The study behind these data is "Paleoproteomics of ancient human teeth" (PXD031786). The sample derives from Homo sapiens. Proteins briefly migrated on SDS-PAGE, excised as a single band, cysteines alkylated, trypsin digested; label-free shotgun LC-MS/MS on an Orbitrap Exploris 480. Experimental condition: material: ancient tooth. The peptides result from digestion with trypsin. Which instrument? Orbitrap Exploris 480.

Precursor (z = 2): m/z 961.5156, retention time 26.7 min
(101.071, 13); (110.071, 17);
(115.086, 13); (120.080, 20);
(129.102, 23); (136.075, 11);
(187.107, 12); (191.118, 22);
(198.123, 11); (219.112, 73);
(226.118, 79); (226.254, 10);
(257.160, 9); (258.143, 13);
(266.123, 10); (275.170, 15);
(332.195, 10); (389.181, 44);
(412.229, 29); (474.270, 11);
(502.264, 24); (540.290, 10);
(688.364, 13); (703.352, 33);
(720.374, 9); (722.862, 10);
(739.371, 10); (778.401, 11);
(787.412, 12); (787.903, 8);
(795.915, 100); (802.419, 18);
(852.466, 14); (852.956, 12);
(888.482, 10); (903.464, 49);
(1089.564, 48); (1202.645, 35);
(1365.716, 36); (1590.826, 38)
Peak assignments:
275.170,y(2)
412.229,y(3)
540.290,y(4)
703.352,y(5)
802.419,y(6)
903.464,y(7)
1089.564,y(8)
1202.645,y(9)
1365.716,y(10)
1590.826,y(12)
795.915,y(12)++
852.466,y(13)++
219.112,b(2)
332.195,b(3)
720.374,b(6)
129.102,y(1)-H2O
257.160,y(2)-H2O
258.143,y(2)-NH3
787.412,y(12)-NH3++
191.118,a(2)
198.123,internal-PQ-CO
226.118,internal-PQ
266.123,internal-QH
389.181,internal-PQY
502.264,internal-LPQY
688.364,internal-PQYLK(cm)
101.071,Q immonium
110.071,H immonium
120.080,F immonium
136.075,Y immonium
Assignment: FALPQYLK(cm)TVYQHQK
Confidence in the match: 75%